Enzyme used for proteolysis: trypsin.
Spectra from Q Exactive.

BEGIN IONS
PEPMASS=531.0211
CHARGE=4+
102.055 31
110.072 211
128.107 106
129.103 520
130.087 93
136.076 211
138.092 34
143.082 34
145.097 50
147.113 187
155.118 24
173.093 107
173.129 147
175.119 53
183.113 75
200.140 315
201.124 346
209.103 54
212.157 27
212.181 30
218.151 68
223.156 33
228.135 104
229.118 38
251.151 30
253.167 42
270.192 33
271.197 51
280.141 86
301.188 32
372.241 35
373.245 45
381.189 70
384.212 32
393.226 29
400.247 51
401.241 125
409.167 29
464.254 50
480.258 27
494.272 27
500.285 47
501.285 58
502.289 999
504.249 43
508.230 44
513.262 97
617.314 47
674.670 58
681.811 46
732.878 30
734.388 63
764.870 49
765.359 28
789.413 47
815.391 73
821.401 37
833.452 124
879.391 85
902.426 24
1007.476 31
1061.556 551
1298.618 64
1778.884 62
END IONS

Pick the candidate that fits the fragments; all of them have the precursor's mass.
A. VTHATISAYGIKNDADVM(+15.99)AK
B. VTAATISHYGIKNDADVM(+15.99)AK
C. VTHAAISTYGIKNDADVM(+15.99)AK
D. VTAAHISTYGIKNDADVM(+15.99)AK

Option D.

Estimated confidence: 0.99
What each peak is:
m/z 129.103: y1-H2O
m/z 201.124: b2
m/z 200.140: y2-H2O
m/z 110.072: imm. H
m/z 136.076: imm. Y
m/z 147.113: y1
m/z 173.129: a2
m/z 130.087: y1-NH3
m/z 280.141: int AAH
m/z 879.391: y8
m/z 183.113: b2-H2O
m/z 815.391: y8-CH4SO
m/z 381.189: int TAAH
m/z 218.151: y2
m/z 1778.884: y16
m/z 674.670: y19 3+
m/z 464.254: y4
m/z 764.870: y14 2+
m/z 617.314: y17 3+
m/z 789.413: y15-CH4SO 2+
m/z 504.249: y9 2+
m/z 821.401: y15 2+
m/z 301.188: y3-CH4SO
m/z 1007.476: y9
m/z 393.226: int AAHI
m/z 765.359: y7
m/z 480.258: b5